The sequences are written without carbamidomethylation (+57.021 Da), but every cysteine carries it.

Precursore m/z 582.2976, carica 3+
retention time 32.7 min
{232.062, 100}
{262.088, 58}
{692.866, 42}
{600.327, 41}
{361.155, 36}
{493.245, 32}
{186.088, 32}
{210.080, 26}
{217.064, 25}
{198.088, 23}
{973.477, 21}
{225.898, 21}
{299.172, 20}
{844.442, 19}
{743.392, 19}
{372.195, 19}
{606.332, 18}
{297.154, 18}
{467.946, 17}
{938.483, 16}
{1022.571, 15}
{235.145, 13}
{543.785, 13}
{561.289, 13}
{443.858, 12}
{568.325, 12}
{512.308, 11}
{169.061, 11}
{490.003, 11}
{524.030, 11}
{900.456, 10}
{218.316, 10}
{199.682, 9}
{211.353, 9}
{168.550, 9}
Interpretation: M(+15.99)NVGQILETHLGM(+15.99)AAK
Chance of being right: 0.99
Molecular formula: C73H125N21O24S2
Calculated monoisotopic mass: 1743.8648 Da
Explained intensity: 57%
Cleavages seen: 9 of 15
Observed mass: 1743.871 Da
Fragment annotation:
{232.062, 100} <unknown>
{262.088, 58} <b2+>
{692.866, 42} <y13++>
{600.327, 41} <y11++>
{361.155, 36} <b3+>
{493.245, 32} <y5+>
{186.088, 32} <GQ internal>
{210.080, 26} <unknown>
{217.064, 25} <unknown>
{198.088, 23} <b2-CH4SO+>
{973.477, 21} <y9+>
{225.898, 21} <unknown>
{299.172, 20} <GQI internal>
{844.442, 19} <y8+>
{743.392, 19} <y7+>
{372.195, 19} <y7++>
{606.332, 18} <y6+>
{297.154, 18} <b3-CH4SO+>
{467.946, 17} <unknown>
{938.483, 16} <unknown>
{1022.571, 15} <y10-CH4SO+>
{235.145, 13} <unknown>
{543.785, 13} <y10++>
{561.289, 13} <unknown>
{443.858, 12} <unknown>
{568.325, 12} <y11-CH4SO++>
{512.308, 11} <unknown>
{169.061, 11} <unknown>
{490.003, 11} <unknown>
{524.030, 11} <unknown>
{900.456, 10} <unknown>
{218.316, 10} <unknown>
{199.682, 9} <unknown>
{211.353, 9} <unknown>
{168.550, 9} <unknown>

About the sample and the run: The study profiles lysine acetylation across the proteome of the Acinetobacter baumannii phage vB_AbaM_DLP3. It compares purified phage particles with phage-infected host cells sampled 15 minutes after infection, and tests several protein solubilisation methods (urea, RapiGest, deoxycholate) to improve coverage. enzyme=trypsin. Fragmentation by HCD; spectra measured on Q Exactive HF.